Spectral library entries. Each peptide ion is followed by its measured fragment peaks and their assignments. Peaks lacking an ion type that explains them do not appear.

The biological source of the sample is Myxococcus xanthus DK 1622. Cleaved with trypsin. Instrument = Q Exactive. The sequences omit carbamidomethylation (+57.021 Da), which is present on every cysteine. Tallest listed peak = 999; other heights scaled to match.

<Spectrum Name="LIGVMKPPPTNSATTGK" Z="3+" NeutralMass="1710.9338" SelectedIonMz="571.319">
<mz>129.10 130.09 147.11 199.18 204.13 227.18 270.18 284.20 288.14 305.18 487.25 535.78 599.83 678.34 743.39 876.44 973.49 1052.54 1070.55</mz>
<y>999 47 88 875 76 183 35 71 64 38 127 261 47 30 112 96 193 92 680</y>
<label>"y1-H2O" "y1-NH3" "y1" "a2" "y2" "b2" "IGV internal" "b3" "GVM internal" "y3" "y10²⁺" "y11²⁺" "y12²⁺" "y7" "y15²⁺" "y9" "y10" "y11-H2O" "y11"</label>
</Spectrum>
Assignment confidence: 0.99